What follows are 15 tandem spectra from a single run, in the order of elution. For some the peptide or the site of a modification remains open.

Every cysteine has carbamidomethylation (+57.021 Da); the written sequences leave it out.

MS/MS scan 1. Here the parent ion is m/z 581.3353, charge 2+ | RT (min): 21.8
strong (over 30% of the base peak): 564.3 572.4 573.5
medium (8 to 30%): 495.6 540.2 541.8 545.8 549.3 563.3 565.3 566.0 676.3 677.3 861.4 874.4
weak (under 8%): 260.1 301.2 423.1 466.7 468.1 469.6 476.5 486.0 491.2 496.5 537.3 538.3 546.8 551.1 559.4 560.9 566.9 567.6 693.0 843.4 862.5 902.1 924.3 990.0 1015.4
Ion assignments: y2 (260.1) | y3 (423.1) | y6 (676.3) | y8 (861.4) | y9++ (466.7) | y10++ (495.6) | y11++ (545.8) | b4 (301.2) | b6 (486.0) | b11 (1015.4) | y8-H2O (843.4) | b6-H2O (468.1) | a10 (874.4) | precursor-H2O++ (572.4) | y8 13C (862.5)
Shortlist: {"ATGAGKPGVYLK": 0.98}

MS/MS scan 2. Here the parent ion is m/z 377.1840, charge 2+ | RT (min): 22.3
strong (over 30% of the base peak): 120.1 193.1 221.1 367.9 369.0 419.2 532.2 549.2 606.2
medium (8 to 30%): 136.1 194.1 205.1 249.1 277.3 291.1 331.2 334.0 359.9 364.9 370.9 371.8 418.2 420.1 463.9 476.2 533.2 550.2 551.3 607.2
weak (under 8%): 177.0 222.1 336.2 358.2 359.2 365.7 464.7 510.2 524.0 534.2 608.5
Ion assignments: y3 (331.2) | y4 (418.2) | y5 (549.2) | y6 (606.2) | b2 (205.1) | b3 (336.2) | a2 (177.0) | precursor-H2O++ (367.9) | y5 13C (550.2)
Shortlist: {"FGMSPSK": 0.85}

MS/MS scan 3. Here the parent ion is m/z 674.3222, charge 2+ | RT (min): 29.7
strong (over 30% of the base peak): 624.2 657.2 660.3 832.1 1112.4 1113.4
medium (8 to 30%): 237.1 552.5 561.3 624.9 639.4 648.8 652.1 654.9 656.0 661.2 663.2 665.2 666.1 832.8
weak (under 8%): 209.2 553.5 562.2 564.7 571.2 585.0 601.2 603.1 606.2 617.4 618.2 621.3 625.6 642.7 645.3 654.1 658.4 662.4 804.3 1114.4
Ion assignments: y6 (603.1) | y7 (660.3) | b4-H2O (571.2) | a4 (561.3) | precursor-H2O++ (665.2) | y7 13C (661.2)
Shortlist: {"CWEIVGGSSQPK": 0.50}

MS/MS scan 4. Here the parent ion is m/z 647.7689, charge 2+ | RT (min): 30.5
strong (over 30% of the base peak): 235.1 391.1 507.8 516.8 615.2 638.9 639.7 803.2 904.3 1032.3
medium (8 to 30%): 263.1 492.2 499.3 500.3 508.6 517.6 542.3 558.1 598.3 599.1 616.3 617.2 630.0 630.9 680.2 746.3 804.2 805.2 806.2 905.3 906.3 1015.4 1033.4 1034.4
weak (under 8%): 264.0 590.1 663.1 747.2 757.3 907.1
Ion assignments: none made
Shortlist: no reliable match

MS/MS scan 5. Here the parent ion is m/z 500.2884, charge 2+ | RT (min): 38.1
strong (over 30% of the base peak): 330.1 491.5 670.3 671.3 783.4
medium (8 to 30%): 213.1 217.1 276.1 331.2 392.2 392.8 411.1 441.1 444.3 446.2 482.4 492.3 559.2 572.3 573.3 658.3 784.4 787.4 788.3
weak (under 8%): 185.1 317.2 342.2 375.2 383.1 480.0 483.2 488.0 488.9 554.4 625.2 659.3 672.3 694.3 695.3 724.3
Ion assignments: y2 (276.1) | y3 (375.2) | y5 (573.3) | y6 (670.3) | y7 (783.4) | y7++ (392.2) | b2 (217.1) | b3 (330.1) | b6 (625.2) | b7 (724.3) | precursor-H2O++ (491.5) | y6 13C (671.3) | y7 13C (784.4)
Shortlist: {"TDLPVVVEK": 0.60}

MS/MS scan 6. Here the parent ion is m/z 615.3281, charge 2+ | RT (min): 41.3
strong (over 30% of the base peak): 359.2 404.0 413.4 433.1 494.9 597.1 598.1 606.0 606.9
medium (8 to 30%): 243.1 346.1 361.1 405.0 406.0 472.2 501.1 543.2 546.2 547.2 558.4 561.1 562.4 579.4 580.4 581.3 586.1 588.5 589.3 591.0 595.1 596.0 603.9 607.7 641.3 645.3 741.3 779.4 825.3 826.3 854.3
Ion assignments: y3 (346.1) | y4 (433.1) | y5 (546.2) | y6 (645.3) | b2 (243.1) | b7-H2O (779.4) | precursor-H2O++ (606.0)
Shortlist: {"ELVNEVISGNR": 0.70}

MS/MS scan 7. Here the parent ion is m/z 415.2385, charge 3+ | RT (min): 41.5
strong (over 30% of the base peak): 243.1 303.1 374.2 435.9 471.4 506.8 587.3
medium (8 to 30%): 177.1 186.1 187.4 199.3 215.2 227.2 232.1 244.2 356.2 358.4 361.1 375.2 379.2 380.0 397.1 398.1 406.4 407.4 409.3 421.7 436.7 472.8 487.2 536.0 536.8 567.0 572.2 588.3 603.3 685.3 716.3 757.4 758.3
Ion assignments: none made
Shortlist: unassigned

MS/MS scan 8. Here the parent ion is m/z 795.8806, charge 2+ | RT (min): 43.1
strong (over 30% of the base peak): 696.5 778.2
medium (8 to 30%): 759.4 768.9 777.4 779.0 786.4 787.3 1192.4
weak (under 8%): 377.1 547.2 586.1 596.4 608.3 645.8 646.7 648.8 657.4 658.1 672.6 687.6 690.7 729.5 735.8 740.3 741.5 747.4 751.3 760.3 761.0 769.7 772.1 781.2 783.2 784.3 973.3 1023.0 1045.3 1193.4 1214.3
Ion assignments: y3 (377.1)
Shortlist: {"LYTESTDGSFIETK": 0.40}

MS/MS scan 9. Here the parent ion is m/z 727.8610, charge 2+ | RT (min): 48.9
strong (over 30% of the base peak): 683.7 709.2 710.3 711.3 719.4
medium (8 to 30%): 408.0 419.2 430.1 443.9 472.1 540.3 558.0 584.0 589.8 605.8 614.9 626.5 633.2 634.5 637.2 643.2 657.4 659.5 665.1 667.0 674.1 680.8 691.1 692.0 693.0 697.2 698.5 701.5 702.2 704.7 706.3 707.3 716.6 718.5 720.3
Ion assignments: none made
Shortlist: no peptide assigned

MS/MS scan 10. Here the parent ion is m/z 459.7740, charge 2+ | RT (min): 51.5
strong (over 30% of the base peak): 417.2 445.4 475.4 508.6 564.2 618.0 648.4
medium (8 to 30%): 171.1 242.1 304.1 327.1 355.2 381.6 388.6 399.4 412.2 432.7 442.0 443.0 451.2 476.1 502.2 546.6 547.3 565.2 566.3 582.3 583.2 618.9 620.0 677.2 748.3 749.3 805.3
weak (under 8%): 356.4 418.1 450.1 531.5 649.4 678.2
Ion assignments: y2 (304.1) | y3 (417.2) | y5 (677.2) | y6 (748.3) | b2 (171.1) | b3 (242.1) | b5 (502.2) | y3 13C (418.1) | y5 13C (678.2) | y6 13C (749.3)
Shortlist: {"GLAFLLER": 0.30, "GLALFLER": 0.20}

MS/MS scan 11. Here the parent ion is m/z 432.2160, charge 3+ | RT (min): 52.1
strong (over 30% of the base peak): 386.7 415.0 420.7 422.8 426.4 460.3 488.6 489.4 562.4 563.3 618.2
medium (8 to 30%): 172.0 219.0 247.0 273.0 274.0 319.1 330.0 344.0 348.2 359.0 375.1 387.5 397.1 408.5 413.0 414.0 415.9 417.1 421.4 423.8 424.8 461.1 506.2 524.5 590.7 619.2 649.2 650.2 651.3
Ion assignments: y3 (375.1) | y5++ (330.0) | y6++ (386.7) | y7++ (460.3) | y8++ (488.6) | y9++ (562.4) | b2 (172.0) | b3 (319.1) | precursor-H2O+++ (426.4)
Shortlist: {"GNFGFIHFAER": 0.99}

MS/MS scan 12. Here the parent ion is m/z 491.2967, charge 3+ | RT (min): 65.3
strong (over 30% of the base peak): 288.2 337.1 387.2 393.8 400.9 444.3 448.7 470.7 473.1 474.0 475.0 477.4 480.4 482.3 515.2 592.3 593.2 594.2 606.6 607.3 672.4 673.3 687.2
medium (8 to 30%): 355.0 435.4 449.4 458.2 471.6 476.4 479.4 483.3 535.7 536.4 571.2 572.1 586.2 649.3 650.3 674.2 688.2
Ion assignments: y2 (288.2) | y3 (444.3) | y7++ (449.4) | y10++ (606.6) | b4 (476.4) | b9++ (515.2) | b10++ (593.2) | b11++ (649.3) | b4-H2O (458.2) | y6++ or b7++ (400.9) | y5 or b6 (672.4)
Shortlist: {"FLKSVPQIDRIR": 0.65}

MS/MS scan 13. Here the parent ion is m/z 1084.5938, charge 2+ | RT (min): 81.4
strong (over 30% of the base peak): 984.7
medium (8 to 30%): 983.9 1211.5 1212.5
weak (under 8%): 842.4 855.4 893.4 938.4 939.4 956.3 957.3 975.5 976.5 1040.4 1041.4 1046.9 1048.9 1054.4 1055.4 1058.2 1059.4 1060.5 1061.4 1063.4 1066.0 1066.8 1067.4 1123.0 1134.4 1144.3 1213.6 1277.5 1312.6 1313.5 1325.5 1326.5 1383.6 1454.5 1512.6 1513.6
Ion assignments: y9 (1054.4) | b8 (855.4)
Shortlist: {"FTLIIPVATASVERAFSSMK": 0.35}

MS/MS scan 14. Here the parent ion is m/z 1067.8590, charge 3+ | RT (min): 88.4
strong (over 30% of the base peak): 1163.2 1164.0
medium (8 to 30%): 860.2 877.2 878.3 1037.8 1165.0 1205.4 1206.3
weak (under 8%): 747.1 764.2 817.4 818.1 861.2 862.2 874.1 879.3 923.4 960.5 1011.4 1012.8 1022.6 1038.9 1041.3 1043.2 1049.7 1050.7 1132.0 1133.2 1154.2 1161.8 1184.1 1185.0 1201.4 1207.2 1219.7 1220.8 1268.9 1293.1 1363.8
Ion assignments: y13++ (817.4) | y14++ (874.1) | y17++ (1022.6) | y20++ (1163.2) | y21++ (1219.7) | b6 (764.2) | b7 (877.2) | b7-NH3 (860.2) | b7-NH3 13C (861.2) | b7 13C (878.3)
Shortlist: {"EMNEIFIPPSPVTLPDDQETWNVQVFR": 0.90}

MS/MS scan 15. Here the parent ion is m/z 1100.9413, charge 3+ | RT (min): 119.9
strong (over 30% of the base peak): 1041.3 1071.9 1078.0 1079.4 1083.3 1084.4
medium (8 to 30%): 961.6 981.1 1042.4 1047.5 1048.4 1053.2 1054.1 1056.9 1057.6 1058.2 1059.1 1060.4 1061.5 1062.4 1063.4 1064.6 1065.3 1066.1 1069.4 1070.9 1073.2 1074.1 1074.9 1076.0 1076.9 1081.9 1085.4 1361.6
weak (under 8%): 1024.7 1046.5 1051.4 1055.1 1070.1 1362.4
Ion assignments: none made
Shortlist: unidentified

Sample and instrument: Untargeted LC-MS runs of samples labelled Opuntia (prickly pear cactus), in two groups coded E and EndoR that were acquired on different occasions. Proteins were cut into peptides with trypsin. The experiment used CID for fragmentation. Fragment masses are of low resolution, good to about 0.5 m/z.